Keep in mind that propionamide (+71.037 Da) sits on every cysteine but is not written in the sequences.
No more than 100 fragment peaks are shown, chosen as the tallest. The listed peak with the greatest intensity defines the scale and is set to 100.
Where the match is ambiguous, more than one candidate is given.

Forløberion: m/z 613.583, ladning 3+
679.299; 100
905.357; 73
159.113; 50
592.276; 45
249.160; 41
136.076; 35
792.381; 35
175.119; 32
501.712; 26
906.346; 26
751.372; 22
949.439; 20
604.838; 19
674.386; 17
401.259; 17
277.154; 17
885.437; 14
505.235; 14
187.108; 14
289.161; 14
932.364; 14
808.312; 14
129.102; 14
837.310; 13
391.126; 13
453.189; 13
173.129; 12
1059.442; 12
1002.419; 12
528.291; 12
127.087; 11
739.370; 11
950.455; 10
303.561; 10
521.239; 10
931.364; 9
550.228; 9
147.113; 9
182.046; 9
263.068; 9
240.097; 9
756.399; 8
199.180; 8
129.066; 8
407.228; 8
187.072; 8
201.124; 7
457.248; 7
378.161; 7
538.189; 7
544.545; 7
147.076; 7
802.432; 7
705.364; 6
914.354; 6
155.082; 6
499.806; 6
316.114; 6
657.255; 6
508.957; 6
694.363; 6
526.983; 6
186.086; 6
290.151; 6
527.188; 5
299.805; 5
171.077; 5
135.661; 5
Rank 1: DM(ox)QFGGQGPPEEMEDR (almost certain, 99%)
Monoisotopic mass: 1837.7247 Da
Intensity explained: 23%
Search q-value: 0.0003
Species: Bos taurus
Observed mass: 1837.727 Da
Labelled peaks:
- y(1), 175.119
- b(2), 263.068
- y(2), 290.151
- b(3), 391.126
- y(7) 2+, 453.189
- y(8) 2+, 501.712
- b(4), 538.189
- y(4), 550.228
- y(6), 808.312
- b(8), 837.310
- y(7), 905.357
- y(8), 1002.419
- y(9), 1059.442

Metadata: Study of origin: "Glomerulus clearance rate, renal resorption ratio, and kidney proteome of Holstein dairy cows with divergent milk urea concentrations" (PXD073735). Source species: Bos taurus. The digest was prepared with trypsin. Which instrument? Q Exactive HF.